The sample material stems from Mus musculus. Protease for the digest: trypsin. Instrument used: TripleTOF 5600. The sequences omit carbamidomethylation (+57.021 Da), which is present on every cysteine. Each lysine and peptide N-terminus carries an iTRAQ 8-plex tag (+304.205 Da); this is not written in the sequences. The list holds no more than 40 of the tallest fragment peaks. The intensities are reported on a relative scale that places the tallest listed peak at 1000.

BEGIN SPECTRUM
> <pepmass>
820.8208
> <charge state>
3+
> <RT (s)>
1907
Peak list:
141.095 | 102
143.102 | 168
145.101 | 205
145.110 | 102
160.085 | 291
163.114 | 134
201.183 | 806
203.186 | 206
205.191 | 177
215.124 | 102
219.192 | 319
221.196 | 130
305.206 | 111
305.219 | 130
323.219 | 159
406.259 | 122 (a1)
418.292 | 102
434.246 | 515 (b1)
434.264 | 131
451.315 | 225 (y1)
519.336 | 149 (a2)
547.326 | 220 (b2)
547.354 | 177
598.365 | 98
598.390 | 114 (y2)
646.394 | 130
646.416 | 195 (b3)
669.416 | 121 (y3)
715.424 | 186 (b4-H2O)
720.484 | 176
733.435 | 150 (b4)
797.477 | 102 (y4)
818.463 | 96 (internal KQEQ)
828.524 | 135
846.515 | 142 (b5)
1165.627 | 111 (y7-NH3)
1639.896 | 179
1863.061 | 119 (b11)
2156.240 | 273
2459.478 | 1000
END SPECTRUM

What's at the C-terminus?
Lysine, symbol K.

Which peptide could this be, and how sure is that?
ELVSLKQEQQAFK
Confidence: 99%
Competing matches: none in contention

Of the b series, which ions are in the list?
b1, b2, b3, b4, b5 and b11.

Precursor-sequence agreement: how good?
Theory gives m/z 820.8245; the error is then -4.5 ppm.

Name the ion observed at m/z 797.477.
At m/z 797.477 the ion is y4, which denotes the last 4 residues (QAFK), charge 1+.